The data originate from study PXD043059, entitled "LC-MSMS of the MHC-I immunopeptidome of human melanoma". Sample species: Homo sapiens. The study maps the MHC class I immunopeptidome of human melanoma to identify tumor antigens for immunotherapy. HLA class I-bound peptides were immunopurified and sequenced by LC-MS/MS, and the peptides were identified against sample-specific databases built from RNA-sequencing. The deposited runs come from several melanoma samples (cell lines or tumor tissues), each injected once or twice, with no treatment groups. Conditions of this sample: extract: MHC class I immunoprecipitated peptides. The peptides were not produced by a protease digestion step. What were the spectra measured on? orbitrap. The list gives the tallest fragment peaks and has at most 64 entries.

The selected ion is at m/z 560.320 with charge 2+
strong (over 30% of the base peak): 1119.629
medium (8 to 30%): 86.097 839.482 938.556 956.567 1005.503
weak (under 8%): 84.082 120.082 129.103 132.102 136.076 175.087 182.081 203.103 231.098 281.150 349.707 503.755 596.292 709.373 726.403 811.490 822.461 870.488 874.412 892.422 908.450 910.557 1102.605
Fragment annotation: 182.081 y1 +Y; 281.150 y2 +V; 726.403 b6; 839.482 b7 +L; 938.556 b8 +V; 596.292 b5-NH3; 709.373 b6-NH3; 822.461 b7-NH3; 811.490 a7; 910.557 a8; 1119.629 precursor; 86.097 imm(L/I); 136.076 imm(Y)
Proposed peptide: RRDGQILVY
Reliability: good
Could also be: none found
Molecular formula: C49H82N16O14
Calculated mass: 1118.6196 Da
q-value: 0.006
Protein: Midasin (MDN1, Q9NU22)
Protein positions: 2455-2463
Organism: Homo sapiens
Neutral mass: 1118.625 Da
Order taken from the database: R1-I6